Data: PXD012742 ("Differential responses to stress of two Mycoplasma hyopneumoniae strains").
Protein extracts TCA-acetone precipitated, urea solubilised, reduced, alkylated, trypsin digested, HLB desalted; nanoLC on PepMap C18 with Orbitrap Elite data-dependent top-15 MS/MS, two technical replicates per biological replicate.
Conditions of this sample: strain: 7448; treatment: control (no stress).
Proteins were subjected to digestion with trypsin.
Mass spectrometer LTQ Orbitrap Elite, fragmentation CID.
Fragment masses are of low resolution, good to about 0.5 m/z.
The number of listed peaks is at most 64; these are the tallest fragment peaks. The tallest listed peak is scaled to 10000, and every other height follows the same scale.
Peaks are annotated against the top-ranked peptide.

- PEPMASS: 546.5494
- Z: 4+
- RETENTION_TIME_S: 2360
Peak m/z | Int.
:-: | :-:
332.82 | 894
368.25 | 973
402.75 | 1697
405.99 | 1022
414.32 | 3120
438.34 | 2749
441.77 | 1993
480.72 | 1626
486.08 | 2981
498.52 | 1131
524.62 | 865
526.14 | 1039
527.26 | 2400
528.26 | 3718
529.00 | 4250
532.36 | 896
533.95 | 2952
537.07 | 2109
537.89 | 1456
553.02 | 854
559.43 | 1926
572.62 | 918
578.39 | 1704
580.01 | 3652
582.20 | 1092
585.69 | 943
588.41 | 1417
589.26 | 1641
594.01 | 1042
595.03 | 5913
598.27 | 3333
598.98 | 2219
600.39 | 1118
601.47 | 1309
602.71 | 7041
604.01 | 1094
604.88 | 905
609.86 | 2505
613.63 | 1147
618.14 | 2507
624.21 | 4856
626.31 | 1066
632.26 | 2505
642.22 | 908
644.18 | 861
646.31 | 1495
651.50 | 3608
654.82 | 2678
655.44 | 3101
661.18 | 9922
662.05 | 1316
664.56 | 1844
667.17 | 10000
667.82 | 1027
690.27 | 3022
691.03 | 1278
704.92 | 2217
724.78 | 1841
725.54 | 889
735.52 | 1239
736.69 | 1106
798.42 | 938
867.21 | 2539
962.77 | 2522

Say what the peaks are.
414.32 y4 | 527.26 y5 | 664.56 y6 | 735.52 y7 | 533.95 y10^2 | 598.27 y11^2 | 654.82 y12^2 | 690.27 y13^2 | 798.42 y15^2 | 867.21 y16^2 | 624.21 y17^3 | 667.17 y18^3 | 588.41 b5 | 402.75 b7^2 | 438.34 b8^2 | 559.43 b10^2 | 595.03 b11^2 | 651.50 b12^2 | 724.78 b13^2 | 962.77 b18^2

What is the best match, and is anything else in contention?
ALEHHSEAIEALFAHIPGLK
How sure: 99%
Other contenders: none

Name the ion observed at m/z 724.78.
The annotation at m/z 724.78 is b13^2, which stands for the first 13 residues (ALEHHSEAIEALF), charge 2+.

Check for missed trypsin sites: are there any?
None present.